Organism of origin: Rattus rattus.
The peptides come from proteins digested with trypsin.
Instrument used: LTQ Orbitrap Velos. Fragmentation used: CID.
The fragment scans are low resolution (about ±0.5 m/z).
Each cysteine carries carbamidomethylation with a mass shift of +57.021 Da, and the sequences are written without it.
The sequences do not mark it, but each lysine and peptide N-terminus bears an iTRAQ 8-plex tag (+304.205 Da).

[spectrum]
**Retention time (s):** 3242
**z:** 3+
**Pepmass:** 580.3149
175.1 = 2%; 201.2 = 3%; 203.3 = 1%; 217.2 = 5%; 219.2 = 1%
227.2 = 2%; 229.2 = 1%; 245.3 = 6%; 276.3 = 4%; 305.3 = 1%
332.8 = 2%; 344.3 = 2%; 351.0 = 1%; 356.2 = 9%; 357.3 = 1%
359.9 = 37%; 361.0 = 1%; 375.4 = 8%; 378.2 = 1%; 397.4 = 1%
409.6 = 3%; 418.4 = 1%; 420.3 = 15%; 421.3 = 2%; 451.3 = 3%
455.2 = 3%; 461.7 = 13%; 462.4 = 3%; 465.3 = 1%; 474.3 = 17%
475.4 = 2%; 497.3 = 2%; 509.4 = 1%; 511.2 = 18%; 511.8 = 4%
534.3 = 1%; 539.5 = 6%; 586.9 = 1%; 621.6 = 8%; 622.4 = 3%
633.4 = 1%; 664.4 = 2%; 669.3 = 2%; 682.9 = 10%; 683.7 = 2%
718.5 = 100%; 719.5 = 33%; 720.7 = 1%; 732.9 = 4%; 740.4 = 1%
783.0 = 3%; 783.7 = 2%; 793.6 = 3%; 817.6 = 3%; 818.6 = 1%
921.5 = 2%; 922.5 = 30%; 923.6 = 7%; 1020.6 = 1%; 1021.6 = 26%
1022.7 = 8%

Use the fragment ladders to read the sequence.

The neutral mass is 1737.923 Da for the 3+ precursor at m/z 580.3149.

With water plus a proton (19.018) as the starting point, the y ladder from the C-terminus reads:
y1 175.1: +156.1 = R
y2 276.3: +101.2 = T
y3 375.4: +99.1 = V
y4 474.3: +98.9 = V
y5 621.6: +147.3 = F
y6 718.5: +96.9 = P
y7 817.6: +99.1 = V
Mass difference, last y ion to MH+: 921.3 = a stretch that the mass alone does not identify

b ladder as read from the N-terminus, with a proton (1.007) as the base:
b1 420.3: +419.3 = D with the terminal +304.21
b 793.6: +373.3 = a stretch that the mass alone does not identify
b 922.5: +128.9 = E
b 1021.6: +99.1 = V

Result: D<373.3>EVPFVVTR, incomplete where a mass is shown.

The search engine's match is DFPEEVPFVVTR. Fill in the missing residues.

- FPE: calculated 373.164, observed 373.3
Its calculated mass is 1737.924 Da, and the precursor gives 1737.923.

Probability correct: 0.99
Matched peaks:
ion	m/z
y6	718.5
y6^2	359.9
y6+i	719.5
b5	922.5
b6	1021.6
b6^2	511.2
y4	474.3
b1	420.3
b5^2	461.7
b9^2	682.9
y5	621.6
b6+i	1022.7
y3	375.4
b5+i	923.6
a2	539.5
y2	276.3
y5+i	622.4
b4	793.6
y7^2	409.6
b11^2	783.0
y7	817.6
y1	175.1
y4+i	475.4
b1+i	421.3
y7+i	818.6